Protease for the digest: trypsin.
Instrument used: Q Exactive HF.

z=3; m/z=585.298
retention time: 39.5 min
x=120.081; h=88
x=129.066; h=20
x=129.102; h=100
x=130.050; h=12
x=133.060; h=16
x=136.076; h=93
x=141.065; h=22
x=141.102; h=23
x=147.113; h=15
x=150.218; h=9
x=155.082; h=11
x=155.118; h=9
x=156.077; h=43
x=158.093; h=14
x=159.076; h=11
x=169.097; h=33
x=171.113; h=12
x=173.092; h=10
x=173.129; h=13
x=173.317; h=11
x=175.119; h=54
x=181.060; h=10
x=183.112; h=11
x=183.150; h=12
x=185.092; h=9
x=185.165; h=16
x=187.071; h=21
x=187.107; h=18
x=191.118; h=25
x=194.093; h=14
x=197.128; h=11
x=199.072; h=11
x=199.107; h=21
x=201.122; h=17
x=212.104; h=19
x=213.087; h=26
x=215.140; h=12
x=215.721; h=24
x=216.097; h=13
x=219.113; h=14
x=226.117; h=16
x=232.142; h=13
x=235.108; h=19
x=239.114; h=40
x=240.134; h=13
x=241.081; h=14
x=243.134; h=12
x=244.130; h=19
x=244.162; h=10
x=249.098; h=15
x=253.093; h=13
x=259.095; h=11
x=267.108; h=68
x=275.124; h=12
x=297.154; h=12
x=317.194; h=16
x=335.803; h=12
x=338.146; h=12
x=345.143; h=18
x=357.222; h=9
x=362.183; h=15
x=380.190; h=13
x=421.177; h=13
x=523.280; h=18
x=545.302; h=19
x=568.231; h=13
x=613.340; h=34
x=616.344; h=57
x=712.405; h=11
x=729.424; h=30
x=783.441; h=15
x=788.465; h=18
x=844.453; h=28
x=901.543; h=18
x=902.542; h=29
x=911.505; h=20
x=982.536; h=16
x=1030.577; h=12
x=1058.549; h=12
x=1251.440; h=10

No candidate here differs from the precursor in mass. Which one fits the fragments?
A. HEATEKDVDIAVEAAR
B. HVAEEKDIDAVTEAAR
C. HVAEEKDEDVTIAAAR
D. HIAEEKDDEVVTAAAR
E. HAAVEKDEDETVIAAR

A, which is HEATEKDVDIAVEAAR. Number of matched b and y ions: 10 for A, 3 for B, 3 for C, 3 for D and 2 for E.

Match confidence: 99%
Fragment assignments:
158.093,y1-17
175.119,y1
239.114,a2
249.098,b2-18
267.108,b2
317.194,y3
338.146,b3
421.177,b4-18
545.302,y5
568.231,b5
616.344,y6
712.405,y7-17
729.424,y7
844.453,y8
1058.549,y10